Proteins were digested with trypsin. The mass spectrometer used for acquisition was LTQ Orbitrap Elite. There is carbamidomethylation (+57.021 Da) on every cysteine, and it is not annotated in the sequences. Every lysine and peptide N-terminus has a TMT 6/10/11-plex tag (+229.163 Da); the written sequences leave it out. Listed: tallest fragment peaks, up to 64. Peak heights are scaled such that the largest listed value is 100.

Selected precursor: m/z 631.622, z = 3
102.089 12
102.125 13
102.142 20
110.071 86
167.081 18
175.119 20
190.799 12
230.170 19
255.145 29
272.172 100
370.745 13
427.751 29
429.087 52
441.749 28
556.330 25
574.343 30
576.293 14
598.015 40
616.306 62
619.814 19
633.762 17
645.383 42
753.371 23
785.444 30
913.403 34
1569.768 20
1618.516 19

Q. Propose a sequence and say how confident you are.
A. ATATAAS[Phospho]PCHSQEPR - high

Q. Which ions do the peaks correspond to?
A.
110.071,immonium H
175.119,y1+
230.170,tag ion
255.145,y2-NH3+
272.172,y2+
556.330,b4-H2O+
574.343,b4+
616.306,y5+
645.383,b5+
753.371,y6+
785.444,b7-H3PO4+
913.403,y7+

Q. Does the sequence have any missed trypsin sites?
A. No, none.

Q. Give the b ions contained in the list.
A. b4 and b5.

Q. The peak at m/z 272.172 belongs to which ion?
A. The peak at m/z 272.172 is the ion y2+, which here means the last 2 residues (PR), charge 1+.